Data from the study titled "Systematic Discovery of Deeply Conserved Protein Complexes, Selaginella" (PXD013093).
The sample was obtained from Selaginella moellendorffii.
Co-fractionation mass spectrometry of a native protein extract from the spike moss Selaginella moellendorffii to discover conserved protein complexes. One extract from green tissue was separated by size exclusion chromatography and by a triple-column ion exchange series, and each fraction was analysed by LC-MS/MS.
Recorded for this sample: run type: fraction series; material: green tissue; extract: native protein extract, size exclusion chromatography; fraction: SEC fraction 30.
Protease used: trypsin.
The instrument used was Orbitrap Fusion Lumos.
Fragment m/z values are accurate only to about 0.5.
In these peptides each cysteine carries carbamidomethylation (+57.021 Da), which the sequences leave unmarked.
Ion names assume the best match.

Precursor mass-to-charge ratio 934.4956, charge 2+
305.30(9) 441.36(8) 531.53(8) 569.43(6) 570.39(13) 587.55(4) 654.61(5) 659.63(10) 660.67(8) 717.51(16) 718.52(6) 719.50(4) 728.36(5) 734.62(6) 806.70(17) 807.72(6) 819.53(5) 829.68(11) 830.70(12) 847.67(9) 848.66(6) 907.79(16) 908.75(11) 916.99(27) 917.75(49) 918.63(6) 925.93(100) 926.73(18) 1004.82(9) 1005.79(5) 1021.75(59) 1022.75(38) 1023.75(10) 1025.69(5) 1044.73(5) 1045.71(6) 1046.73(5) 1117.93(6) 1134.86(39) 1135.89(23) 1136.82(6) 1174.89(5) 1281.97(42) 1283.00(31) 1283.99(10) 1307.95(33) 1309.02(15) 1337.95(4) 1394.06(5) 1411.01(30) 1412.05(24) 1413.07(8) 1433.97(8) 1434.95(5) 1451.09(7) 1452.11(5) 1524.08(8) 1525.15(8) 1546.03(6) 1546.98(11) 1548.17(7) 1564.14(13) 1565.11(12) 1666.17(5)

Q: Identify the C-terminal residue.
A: Lysine, K.

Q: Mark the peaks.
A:
  305.30 y3 +SAK
  531.53 y5 +LL
  659.63 y6 +Q
  806.70 y7 +F
  907.79 y8 +T
  1021.75 y9 +N
  1134.86 y10 +L
  1281.97 y11 +F
  1411.01 y12 +E
  1524.08 y13 +I
  587.55 b5
  734.62 b6 +F
  847.67 b7 +L
  1337.95 b11
  1451.09 b12 +L
  1564.14 b13 +L
  1004.82 y9-NH3
  1117.93 y10-NH3
  1394.06 y12-NH3
  441.36 b4-NH3
  569.43 b5-H2O
  570.39 b5-NH3
  717.51 b6-NH3
  829.68 b7-H2O
  830.70 b7-NH3
  1044.73 b9-H2O
  1045.71 b9-NH3
  1433.97 b12-NH3
  1546.03 b13-H2O
  1546.98 b13-NH3
  819.53 a7
  925.93 p-H2O 2+
  718.52 b6-NH3 isotope
  807.72 y7 isotope
  848.66 b7 isotope
  908.75 y8 isotope
  1005.79 y9-NH3 isotope
  1022.75 y9 isotope
  1135.89 y10 isotope
  1283.00 y11 isotope
  1412.05 y12 isotope
  1434.95 b12-NH3 isotope
  1452.11 b12 isotope
  1525.15 y13 isotope
  1548.17 b13-NH3 isotope
  1565.11 b13 isotope

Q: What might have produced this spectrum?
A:
#1 QSEIEFLNTFQLLSAK | 0.99